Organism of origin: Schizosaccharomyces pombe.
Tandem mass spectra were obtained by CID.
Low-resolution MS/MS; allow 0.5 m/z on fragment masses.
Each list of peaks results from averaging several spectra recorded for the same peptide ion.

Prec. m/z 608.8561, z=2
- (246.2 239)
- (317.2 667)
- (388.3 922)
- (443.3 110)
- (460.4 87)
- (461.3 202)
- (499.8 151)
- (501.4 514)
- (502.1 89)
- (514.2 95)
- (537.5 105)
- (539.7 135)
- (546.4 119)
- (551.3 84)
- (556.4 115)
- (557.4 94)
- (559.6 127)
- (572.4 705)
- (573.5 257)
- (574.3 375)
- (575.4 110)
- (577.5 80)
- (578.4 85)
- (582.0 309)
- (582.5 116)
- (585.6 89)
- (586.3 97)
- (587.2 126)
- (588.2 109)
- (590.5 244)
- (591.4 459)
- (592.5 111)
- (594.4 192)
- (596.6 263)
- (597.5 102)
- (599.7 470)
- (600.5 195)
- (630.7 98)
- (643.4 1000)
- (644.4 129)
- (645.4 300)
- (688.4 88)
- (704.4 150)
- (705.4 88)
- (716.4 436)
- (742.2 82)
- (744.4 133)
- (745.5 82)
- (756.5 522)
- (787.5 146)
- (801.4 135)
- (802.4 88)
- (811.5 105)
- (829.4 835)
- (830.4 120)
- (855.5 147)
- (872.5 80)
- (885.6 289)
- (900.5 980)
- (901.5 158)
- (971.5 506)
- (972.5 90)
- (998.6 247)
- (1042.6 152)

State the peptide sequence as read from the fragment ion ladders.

The precursor ion (m/z 608.8561, charge 2+) has a neutral mass of 1215.698 Da.

In the y series, reading runs from the C-terminus and begins at water plus a proton (19.018):
y2 246.2: +227.2 = a gap (could be A + R, or K/Q + V, or L/I + N, in either order)
y3 317.2: +71.0 = A
y4 388.3: +71.1 = A
y5 501.4: +113.1 = L/I
y6 572.4: +71.0 = A
y7 643.4: +71.0 = A
y8 756.5: +113.1 = L/I
y9 885.6: +129.1 = E
y10 998.6: +113.0 = L/I
End of the y ladder to MH+: 218.1 = a gap (could be A + F, or A + M(+15.99), or C + D, or M + S, in either order)

b ions: N-terminus first, starting mass one proton (1.007):
b? 461.3: +460.3 = an open gap
b? 574.3: +113.0 = L/I
b? 645.4: +71.1 = A
b? 716.4: +71.0 = A
b? 829.4: +113.0 = L/I
b? 900.5: +71.1 = A
b? 971.5: +71.0 = A
b? 1042.6: +71.1 = A
Beyond the last b ion, up to the whole peptide (MH+, less water): 156.1 = R

What the steps support is <218.1>LELAALAAAR; they leave the rest open. Mass does not tell L from I, so L stands for either.

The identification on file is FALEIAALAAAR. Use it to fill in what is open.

218.1 Da is FA, whose residues add up to 218.106.
Calculated mass 1215.698 Da; observed 1215.698 Da.

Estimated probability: 99%
Ion assignments:
m/z 246.2: y2
m/z 317.2: y3
m/z 388.3: y4
m/z 443.3: b4-18 or y9^2+
m/z 461.3: b4
m/z 499.8: y10^2+
m/z 501.4: y5
m/z 546.4: a5
m/z 556.4: b5-18
m/z 572.4: y6
m/z 573.5: y6 13C
m/z 574.3: b5
m/z 575.4: b5 13C
m/z 599.7: precursor-18^2+
m/z 643.4: y7
m/z 644.4: y7 13C
m/z 645.4: b6
m/z 716.4: b7
m/z 756.5: y8
m/z 811.5: b8-18
m/z 829.4: b8
m/z 830.4: b8 13C
m/z 885.6: y9
m/z 900.5: b9
m/z 901.5: b9 13C
m/z 971.5: b10
m/z 972.5: b10 13C
m/z 998.6: y10
m/z 1042.6: b11